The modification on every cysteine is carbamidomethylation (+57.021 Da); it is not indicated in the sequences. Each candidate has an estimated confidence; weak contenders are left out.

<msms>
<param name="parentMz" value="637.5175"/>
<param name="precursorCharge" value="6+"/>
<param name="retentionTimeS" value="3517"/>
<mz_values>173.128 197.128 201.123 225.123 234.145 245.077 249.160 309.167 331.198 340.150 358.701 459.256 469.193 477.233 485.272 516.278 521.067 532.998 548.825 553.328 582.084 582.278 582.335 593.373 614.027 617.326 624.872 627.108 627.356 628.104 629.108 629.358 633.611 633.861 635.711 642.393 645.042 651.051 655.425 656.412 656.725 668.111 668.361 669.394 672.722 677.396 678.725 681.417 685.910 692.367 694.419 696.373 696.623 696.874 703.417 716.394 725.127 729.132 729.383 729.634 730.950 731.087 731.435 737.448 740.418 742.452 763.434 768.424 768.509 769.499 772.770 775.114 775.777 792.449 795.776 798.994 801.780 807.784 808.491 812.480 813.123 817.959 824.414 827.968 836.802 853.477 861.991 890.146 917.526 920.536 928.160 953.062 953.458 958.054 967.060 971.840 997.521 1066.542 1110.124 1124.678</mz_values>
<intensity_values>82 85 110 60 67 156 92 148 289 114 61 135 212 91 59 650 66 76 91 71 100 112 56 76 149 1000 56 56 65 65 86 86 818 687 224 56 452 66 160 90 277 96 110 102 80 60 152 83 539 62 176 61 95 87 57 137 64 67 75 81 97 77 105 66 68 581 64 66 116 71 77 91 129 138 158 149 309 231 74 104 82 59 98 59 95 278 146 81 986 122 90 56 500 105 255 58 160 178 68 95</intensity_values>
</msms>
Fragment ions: {"624.872": "y(11)++", "681.417": "y(12)++", "730.950": "y(13)++", "812.480": "y(14)++", "813.123": "y(22)+++", "836.802": "y(23)+++", "890.146": "y(24)+++", "928.160": "y(25)+++", "971.840": "y(26)+++", "201.123": "b(2)", "808.491": "b(9)", "917.526": "y(16)-NH3++", "173.128": "a(2)"}
Peptide call: ISLGLPVGAVMNCADNTGAKNLYVIAVHGIRGRLNR (strong)
Modified residues: only the fixed ones | Chemical formula: C165H279N53O47S2 | Calculated monoisotopic mass: 3819.0512 Da | Mass error: +2.6 ppm | Explained intensity: 13% | Neutral mass: 3819.061 Da | Order not shown by the fragments: I1-S2, L3-A9, D15-L22, A26-R36

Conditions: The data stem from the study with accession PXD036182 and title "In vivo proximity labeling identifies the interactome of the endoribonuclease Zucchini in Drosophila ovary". Source organism: Drosophila melanogaster. Experimental condition: material: ovary; genotype: transgenic Zucchini-TurboID; treatment: bait: Zucchini-TurboID; extract: streptavidin-enriched biotinylated peptides. Digestion enzyme: trypsin. The spectra come from Orbitrap Eclipse, and fragmentation was by HCD.